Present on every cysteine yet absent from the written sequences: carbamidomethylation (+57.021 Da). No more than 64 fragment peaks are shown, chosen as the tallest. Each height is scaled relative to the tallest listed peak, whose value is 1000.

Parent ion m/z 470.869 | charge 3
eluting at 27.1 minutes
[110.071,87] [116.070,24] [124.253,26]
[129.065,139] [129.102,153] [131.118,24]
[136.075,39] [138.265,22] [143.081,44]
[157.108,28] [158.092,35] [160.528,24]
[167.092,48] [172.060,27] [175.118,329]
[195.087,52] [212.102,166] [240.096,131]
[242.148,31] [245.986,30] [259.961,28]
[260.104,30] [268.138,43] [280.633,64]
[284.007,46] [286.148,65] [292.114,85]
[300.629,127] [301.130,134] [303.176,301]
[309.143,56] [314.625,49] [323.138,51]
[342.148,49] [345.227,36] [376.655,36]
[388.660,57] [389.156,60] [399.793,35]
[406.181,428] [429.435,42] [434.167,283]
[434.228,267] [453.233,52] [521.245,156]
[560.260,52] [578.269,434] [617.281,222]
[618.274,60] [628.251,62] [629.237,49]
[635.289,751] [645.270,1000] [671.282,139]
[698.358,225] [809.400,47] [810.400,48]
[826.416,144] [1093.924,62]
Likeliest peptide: (-17.03)-QQGHPNMGGSMQR (0.99)
Modifications: cyclisation to pyroglutamate on the N-terminus
Calculated mass: 1409.5929 Da
Bonds covered: 7 of 12
From protein: Single-stranded DNA-binding protein 3 (SSBP3, Q9BWW4)
Protein positions: 190-202
Species: Homo sapiens
Residues the ladder does not order: Q1-Q2, G3-N6, S10-M11
Peak annotations:
immonium H 110.07
y1-H2O 157.11
y1-NH3 158.09
internal-GH-CO 167.09
y1 175.12
internal-GH 195.09
a2 212.10
b2 240.10
internal-MQ 260.10
y5-H2O++ 280.63
y2-NH3 286.15
y2 303.18
y6-H2O++ 309.14
b6-NH3++ 314.63
b6++ 323.14
b7++ 388.66
internal-GHPN 406.18
y4 521.25
y5-H2O 560.26
y5 578.27
y6-H2O 617.28
b6-NH3 628.25
y6 635.29
b6 645.27

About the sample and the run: Species sampled: Homo sapiens. Protein cleavage by trypsin. The fragmentation method was HCD.